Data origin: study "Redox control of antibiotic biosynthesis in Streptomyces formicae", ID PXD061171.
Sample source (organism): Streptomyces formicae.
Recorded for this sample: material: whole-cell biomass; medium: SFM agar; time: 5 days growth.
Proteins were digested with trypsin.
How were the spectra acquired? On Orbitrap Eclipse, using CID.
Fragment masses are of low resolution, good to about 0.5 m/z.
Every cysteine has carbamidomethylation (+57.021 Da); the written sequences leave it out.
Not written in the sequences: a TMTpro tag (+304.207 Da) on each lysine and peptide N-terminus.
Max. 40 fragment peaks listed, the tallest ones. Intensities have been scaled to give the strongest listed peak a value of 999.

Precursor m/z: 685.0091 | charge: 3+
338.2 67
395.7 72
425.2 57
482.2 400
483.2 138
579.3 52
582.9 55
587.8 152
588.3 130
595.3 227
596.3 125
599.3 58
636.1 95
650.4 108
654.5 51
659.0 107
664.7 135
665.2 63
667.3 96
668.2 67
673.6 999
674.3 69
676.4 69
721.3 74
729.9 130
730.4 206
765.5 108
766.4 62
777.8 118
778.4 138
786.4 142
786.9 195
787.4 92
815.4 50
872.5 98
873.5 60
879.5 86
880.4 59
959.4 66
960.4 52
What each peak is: 673.6 -> b9++; 482.2 -> y4; 595.3 -> y5; 786.9 -> b11++; 587.8 -> b7++; 483.2 -> y4 isotope; 729.9 -> b10++; 765.5 -> y7; 872.5 -> b4; 636.1 -> b8-H2O++; 879.5 -> y8; 338.2 -> y2; 959.4 -> b5; 766.4 -> y7 isotope; 873.5 -> b4 isotope; 880.4 -> y8 isotope; 599.3 -> b2; 425.2 -> y3; 960.4 -> b5 isotope
Hits:
  YMSWSNTNGLLGSYR (0.99)
Formula: C85[13C]7H138N22[15N]2O27S
Monoisotopic mass: 2052.0060 Da
Error: -0.2 ppm
Share of listed intensity explained: 61%
Bonds covered: 10 of 14
From protein: D-alanyl-D-alanine carboxypeptidase (KY5_4136c, A0A291QCF1)
Protein's organism: Streptomyces formicae
Residues the ladder does not order: Y1-M2, S3-W4, N6-T7, Y14-R15